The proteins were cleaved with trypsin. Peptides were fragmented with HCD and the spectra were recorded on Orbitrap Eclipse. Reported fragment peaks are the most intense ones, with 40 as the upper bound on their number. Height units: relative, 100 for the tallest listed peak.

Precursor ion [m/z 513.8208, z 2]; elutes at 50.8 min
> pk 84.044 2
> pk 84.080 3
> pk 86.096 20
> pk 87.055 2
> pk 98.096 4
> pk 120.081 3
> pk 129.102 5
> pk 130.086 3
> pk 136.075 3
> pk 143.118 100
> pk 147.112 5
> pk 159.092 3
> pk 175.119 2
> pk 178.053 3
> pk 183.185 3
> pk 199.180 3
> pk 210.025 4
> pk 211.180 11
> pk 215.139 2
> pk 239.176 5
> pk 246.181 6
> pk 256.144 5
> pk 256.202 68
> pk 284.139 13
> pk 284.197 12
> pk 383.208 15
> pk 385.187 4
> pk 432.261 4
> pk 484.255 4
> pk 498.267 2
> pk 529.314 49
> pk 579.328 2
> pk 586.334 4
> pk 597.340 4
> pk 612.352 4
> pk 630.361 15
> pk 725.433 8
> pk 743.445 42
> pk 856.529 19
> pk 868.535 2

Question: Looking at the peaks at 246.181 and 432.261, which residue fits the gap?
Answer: The observed gap, 186.080, agrees with the residue mass of tryptophan (W), 186.079.

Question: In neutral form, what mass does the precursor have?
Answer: It is 1025.627 Da, since (m/z − 1.00728) × 2 gives that value.

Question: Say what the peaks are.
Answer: {"84.080": "Imm-K-NH3", "86.096": "Imm-L/I", "129.102": "y1-H2O+", "130.086": "y1-NH3+", "143.118": "a1+", "147.112": "y1+", "159.092": "Imm-W", "215.139": "int LT", "246.181": "y2+", "256.144": "int PW-CO", "256.202": "a2+", "284.139": "int PW", "284.197": "b2+", "383.208": "int PWV", "385.187": "int TPW", "432.261": "y3+", "484.255": "int TPWV", "498.267": "int LTPW", "529.314": "y4+", "612.352": "y5-H2O+", "630.361": "y5+", "725.433": "y6-H2O+", "743.445": "y6+", "856.529": "y7+"}

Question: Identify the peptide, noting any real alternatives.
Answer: [+57.0215]-LLLTPWVK, probability 85%

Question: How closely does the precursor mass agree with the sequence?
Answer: With a calculated m/z of 513.8210, the error comes to -0.3 ppm.

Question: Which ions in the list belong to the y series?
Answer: y1, y2, y3, y4, y5, y6 and y7.